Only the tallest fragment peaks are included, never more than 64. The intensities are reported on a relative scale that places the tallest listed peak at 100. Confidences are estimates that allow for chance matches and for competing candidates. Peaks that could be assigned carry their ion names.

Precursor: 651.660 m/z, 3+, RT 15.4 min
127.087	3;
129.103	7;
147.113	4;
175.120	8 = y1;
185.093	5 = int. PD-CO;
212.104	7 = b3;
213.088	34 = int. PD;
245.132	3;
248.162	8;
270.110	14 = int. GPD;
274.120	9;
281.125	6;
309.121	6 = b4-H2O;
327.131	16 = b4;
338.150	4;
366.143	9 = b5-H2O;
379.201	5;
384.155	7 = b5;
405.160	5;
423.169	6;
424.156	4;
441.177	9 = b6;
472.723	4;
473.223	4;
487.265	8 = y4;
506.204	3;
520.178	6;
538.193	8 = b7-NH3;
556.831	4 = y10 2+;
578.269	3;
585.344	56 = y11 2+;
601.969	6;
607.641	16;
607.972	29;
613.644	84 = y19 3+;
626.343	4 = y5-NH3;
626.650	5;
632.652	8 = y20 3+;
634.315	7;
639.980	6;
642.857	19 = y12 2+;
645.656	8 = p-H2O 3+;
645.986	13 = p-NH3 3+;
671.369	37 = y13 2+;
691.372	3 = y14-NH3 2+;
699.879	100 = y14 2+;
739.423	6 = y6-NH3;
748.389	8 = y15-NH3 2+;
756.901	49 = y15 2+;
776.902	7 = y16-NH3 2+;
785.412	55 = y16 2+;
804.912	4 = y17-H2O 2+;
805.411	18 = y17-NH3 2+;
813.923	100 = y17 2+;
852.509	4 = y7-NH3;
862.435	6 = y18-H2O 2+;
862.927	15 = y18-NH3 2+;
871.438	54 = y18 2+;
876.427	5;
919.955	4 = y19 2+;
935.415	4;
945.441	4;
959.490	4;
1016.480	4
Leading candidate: GGPDGGNGGDGGSVILRPTNR
Probability correct: 0.99
Mods: none | Molecular formula: C78H129N29O30 | Monoisotopic mass: 1951.9460 Da | Matched intensity: 82% | Bond coverage: 13 of 20 | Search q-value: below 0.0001 | Protein's organism: Nitratidesulfovibrio vulgaris

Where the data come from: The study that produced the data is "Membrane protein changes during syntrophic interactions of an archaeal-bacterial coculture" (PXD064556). Species in the dataset: Nitratidesulfovibrio vulgaris str. Hildenborough and Methanococcus maripaludis S2. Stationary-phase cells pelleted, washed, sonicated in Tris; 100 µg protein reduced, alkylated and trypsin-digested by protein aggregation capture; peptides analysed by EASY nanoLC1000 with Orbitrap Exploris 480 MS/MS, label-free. Experimental condition: material: whole cells; medium: CCMA medium, anaerobic, 37 °C; time: stationary phase. Proteins were digested with trypsin. Fragment spectra were generated by HCD and measured on Orbitrap Exploris 480.